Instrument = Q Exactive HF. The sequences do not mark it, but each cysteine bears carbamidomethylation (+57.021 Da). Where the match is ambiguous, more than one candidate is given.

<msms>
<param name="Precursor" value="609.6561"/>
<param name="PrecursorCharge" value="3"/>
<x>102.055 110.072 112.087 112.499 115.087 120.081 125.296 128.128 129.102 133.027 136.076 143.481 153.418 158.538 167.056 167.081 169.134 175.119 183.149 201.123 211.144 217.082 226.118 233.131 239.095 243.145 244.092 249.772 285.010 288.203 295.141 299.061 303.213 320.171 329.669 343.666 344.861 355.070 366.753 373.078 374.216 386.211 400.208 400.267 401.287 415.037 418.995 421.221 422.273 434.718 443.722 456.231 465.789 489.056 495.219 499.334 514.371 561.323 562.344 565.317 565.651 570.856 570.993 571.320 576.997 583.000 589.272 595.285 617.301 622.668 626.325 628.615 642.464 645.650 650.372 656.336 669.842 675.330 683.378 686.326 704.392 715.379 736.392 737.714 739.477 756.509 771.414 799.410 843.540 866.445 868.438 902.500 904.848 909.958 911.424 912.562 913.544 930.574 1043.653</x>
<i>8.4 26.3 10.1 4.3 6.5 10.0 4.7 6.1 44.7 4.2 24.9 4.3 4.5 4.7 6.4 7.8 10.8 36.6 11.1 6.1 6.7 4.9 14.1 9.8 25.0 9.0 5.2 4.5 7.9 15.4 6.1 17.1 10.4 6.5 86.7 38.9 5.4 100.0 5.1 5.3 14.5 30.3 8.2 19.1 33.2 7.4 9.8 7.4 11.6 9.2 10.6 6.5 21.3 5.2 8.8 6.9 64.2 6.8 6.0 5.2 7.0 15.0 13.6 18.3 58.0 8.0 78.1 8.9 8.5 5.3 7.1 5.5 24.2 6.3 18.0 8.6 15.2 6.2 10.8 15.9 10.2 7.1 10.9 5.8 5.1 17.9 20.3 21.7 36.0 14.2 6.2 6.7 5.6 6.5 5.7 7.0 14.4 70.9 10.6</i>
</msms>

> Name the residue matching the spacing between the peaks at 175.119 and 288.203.
The step is 113.084; leucine or isoleucine (L/I) has residue mass 113.084 and matches it.

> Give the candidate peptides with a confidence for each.
YREAS[+79.9663]PLSSNKLILR
Posterior probability: 99%
Close rivals: none

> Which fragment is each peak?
{"102.055": "immonium E", "112.087": "immonium R-NH3", "136.076": "immonium Y", "175.119": "y1", "183.149": "int(PL-CO)", "201.123": "int(LS)", "211.144": "int(PL)", "243.145": "int(NK)", "288.203": "y2", "295.141": "b5-H3PO4 2+", "320.171": "b2", "343.666": "b6-H3PO4 2+", "400.208": "b7-H3PO4 2+", "401.287": "y3", "421.221": "a3", "422.273": "y7 2+", "443.722": "b8-H3PO4 2+", "465.789": "y8 2+", "514.371": "y4", "562.344": "y10-NH3 2+", "570.856": "y10 2+", "576.997": "prec-H3PO4 3+", "589.272": "b5-H3PO4", "642.464": "y5", "686.326": "b6-H3PO4", "739.477": "y6-NH3", "756.509": "y6", "799.410": "b7-H3PO4", "843.540": "y7", "912.562": "y8-H2O", "913.544": "y8-NH3", "930.574": "y8", "1043.653": "y9"}

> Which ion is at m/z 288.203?
m/z 288.203, ion y2, the last 2 residues (LR), charge 1+.